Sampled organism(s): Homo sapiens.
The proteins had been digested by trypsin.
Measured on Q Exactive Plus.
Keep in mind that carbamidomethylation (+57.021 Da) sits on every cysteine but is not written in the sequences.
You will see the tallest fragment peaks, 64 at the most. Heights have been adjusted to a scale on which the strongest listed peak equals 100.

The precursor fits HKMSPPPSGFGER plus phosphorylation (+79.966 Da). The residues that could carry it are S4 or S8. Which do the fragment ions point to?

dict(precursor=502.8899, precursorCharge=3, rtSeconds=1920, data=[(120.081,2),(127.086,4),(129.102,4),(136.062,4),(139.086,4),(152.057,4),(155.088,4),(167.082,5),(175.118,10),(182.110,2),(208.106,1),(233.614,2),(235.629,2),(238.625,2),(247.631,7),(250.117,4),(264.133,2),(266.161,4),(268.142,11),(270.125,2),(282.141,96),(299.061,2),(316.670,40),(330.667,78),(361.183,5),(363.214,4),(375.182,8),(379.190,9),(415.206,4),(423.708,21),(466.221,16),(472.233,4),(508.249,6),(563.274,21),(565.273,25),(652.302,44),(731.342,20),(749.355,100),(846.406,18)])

Modified at S4: HKMS[Phospho]PPPSGFGER. Take y8²⁺ at 423.708, y6 at 652.302 and y7 at 749.355: this evidence fits S4 and not S8.

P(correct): 99%
What each peak is: imm F at 120.081, y1 at 175.118, b4-H3PO4²⁺ at 233.614, b2 at 266.161, b5-H3PO4²⁺ at 282.141, b6-H3PO4²⁺ at 330.667, y3 at 361.183, y7²⁺ at 375.182, b3-H2O at 379.190, y8²⁺ at 423.708, b4-H3PO4 at 466.221, y9²⁺ at 472.233, y4 at 508.249, b5-H3PO4 at 563.274, y5 at 565.273, y6 at 652.302, y7-H2O at 731.342, y7 at 749.355, y8 at 846.406